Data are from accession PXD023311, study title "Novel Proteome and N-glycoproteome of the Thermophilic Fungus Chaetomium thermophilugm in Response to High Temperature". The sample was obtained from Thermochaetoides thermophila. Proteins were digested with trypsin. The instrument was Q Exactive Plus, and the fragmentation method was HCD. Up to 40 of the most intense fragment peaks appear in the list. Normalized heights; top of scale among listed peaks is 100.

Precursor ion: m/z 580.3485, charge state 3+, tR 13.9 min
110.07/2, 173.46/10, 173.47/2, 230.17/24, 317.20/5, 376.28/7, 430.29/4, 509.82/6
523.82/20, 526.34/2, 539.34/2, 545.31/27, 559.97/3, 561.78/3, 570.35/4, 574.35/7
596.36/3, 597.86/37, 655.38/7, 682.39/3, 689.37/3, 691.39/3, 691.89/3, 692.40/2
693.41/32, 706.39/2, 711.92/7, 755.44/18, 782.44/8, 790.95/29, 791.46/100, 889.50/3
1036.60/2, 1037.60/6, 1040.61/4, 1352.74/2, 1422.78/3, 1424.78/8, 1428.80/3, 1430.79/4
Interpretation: [TMT6plex]-SLDGSK[TMT6plex]PGYK[TMT6plex], firm
Elemental formula: C70[13C]12H134N15[15N]3O22 | Precursor error: +0.2 ppm | Share of listed intensity explained: 44% | Bonds covered: 8 of 9 | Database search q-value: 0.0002
Interpreted peaks: 230.17 cleaved tag, 317.20 b(1), 376.28 y(1), 430.29 b(2), 523.82 b(6)++, 539.34 y(2), 545.31 b(3), 574.35 p-H2O+++, 596.36 y(3), 597.86 y(7)++, 655.38 y(8)++, 682.39 b(9)++, 689.37 b(5), 693.41 y(4), 711.92 y(9)++